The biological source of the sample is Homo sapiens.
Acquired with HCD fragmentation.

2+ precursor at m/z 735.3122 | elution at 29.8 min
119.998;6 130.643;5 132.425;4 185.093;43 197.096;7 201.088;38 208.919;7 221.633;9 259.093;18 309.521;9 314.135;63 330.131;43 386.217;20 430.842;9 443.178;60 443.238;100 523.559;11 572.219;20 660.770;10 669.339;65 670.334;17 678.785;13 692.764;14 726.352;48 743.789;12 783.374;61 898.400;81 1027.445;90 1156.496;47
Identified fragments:
y3 386.217
y4 443.238
y6 669.339
y7 726.352
y8 783.374
y9 898.400
y10 1027.445
y11 1156.496
y13++ 678.785
b2 185.093
b3 314.135
b4 443.178
b5 572.219
int. AE 201.088
int. EE 259.093
int. AEE 330.131
Proposed sequence: (+42.01)-AAEEEDGGPEGPNR, high, 99%
Matched intensity: 87%
Source protein: E3 ubiquitin-protein ligase RNF5 (RNF5, Q99942)
Position in protein: 3-16
Precursor neutral mass: 1468.610 Da
Stretches of unproven order: P9-E10, P12-R14